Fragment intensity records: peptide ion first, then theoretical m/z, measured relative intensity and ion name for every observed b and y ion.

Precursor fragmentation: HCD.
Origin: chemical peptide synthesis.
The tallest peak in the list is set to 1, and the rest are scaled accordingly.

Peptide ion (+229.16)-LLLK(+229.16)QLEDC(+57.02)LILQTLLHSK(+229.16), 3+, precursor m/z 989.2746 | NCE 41
300.687 | 0.080 <y3(2+)>; 343.254 | 0.420 <b1>;
357.229 | 0.010 <y4(2+)>; 376.276 | 0.390 <y1>;
456.338 | 0.360 <b2>; 463.308 | 0.880 <y2>;
463.844 | 0.140 <b4(2+)>; 527.873 | 0.260 <b5(2+)>;
569.422 | 0.190 <b3>; 584.415 | 0.170 <b6(2+)>;
600.367 | 0.670 <y3>; 648.936 | 0.220 <b7(2+)>;
697.950 | 0.030 <y10(2+)>; 706.450 | 1.000 <b8(2+)>;
713.451 | 0.260 <y4>; 786.465 | 0.760 <b9(2+)>;
826.535 | 0.130 <y5>; 843.007 | 0.400 <b10(2+)>;
899.549 | 0.200 <b11(2+)>; 926.680 | 0.100 <b4>;
927.582 | 0.120 <y6>; 956.091 | 0.050 <b12(2+)>;
1020.121 | 0.010 <b13(2+)>; 1054.739 | 0.090 <b5>;
1055.641 | 0.050 <y7>; 1070.644 | 0.020 <b14(2+)>;
1167.823 | 0.040 <b6>; 1168.725 | 0.070 <y8>;
1183.729 | 0.010 <b16(2+)>; 1281.809 | 0.020 <y9>;
1296.865 | 0.040 <b7>; 1411.892 | 0.110 <b8>;
1571.923 | 0.040 <b9>; 1685.007 | 0.040 <b10>;
1798.091 | 0.010 <b11>

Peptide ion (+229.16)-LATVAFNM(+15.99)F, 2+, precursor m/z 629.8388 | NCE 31
166.086 | 0.020 <y1>; 313.122 | 0.150 <y2>;
343.254 | 0.040 <b1>; 414.291 | 0.080 <b2>;
427.165 | 0.060 <y3>; 515.339 | 0.190 <b3>;
614.407 | 0.490 <b4>; 685.445 | 1.000 <b5>;
832.513 | 0.380 <b6>; 946.556 | 0.230 <b7>;
1093.591 | 0.010 <b8>

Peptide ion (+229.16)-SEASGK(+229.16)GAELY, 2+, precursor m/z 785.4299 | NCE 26
317.202 | 0.070 <b1>; 446.245 | 0.160 <b2>;
509.800 | 0.130 <b6(2+)>; 517.282 | 0.100 <b3>;
538.311 | 0.080 <b7(2+)>; 573.830 | 0.210 <b8(2+)>;
638.351 | 1.000 <b9(2+)>; 661.335 | 0.030 <b5>;
694.893 | 0.930 <b10(2+)>; 966.546 | 0.090 <y7>;
1053.578 | 0.130 <y8>; 1124.615 | 0.140 <y9>;
1253.657 | 0.100 <y10>

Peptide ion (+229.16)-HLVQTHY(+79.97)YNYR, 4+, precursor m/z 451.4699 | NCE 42
175.119 | 0.410 <y1>; 184.118 | 0.150 <b1(2+)>;
338.182 | 0.160 <y2>; 354.224 | 0.040 <b4(2+)>;
367.229 | 1.000 <b1>; 452.225 | 0.220 <y3>;
480.313 | 0.350 <b2>; 498.192 | 0.120 <y6(2+)>;
579.382 | 0.140 <b3>; 615.289 | 0.200 <y4>;
707.440 | 0.040 <b4>; 858.318 | 0.200 <y5>;
995.377 | 0.050 <y6>; 1096.425 | 0.050 <y7>

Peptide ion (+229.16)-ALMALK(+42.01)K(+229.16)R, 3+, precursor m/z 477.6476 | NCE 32
175.119 | 1.000 <y1>; 266.692 | 0.050 <y2(2+)>;
301.207 | 0.350 <b1>; 351.745 | 0.050 <y3(2+)>;
408.287 | 0.070 <y4(2+)>; 414.291 | 0.520 <b2>;
443.805 | 0.100 <y5(2+)>; 450.283 | 0.050 <b6(2+)>;
509.326 | 0.220 <y6(2+)>; 532.377 | 0.050 <y2>;
545.332 | 0.560 <b3>; 565.868 | 0.330 <y7(2+)>;
616.369 | 0.830 <b4>; 628.912 | 0.590 <b7(2+)>;
702.482 | 0.040 <y3>; 729.453 | 0.200 <b5>;
815.566 | 0.030 <y4>; 886.604 | 0.040 <y5>;
899.559 | 0.030 <b6>; 1017.644 | 0.020 <y6>

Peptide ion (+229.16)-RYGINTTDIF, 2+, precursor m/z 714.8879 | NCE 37
166.086 | 0.030 <y1>; 279.170 | 0.010 <y2>;
386.271 | 0.020 <b1>; 417.245 | 0.030 <b5(2+)>;
467.769 | 0.030 <b6(2+)>; 518.293 | 0.040 <b7(2+)>;
575.806 | 1.000 <b8(2+)>; 632.348 | 0.030 <b9(2+)>;
719.440 | 0.010 <b4>; 833.483 | 0.020 <b5>;
1150.605 | 0.120 <b8>

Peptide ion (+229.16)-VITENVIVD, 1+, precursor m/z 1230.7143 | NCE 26
329.239 | 0.090 <b1>; 442.323 | 0.130 <b2>;
543.370 | 0.070 <b3>; 672.413 | 0.180 <b4>;
786.456 | 0.350 <b5>; 885.524 | 0.880 <b6>;
998.608 | 1.000 <b7>; 1097.677 | 0.790 <b8>

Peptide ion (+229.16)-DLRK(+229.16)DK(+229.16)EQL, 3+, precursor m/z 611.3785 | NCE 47
132.102 | 0.060 <y1>; 345.197 | 1.000 <b1>;
458.281 | 0.130 <b2>; 543.837 | 0.550 <b5(2+)>;
609.877 | 0.200 <y6(2+)>; 614.382 | 0.160 <b3>;
687.927 | 0.220 <y7(2+)>; 744.469 | 0.200 <y8(2+)>;
746.461 | 0.350 <y4>; 861.488 | 0.110 <y5>;
1086.667 | 0.070 <b5>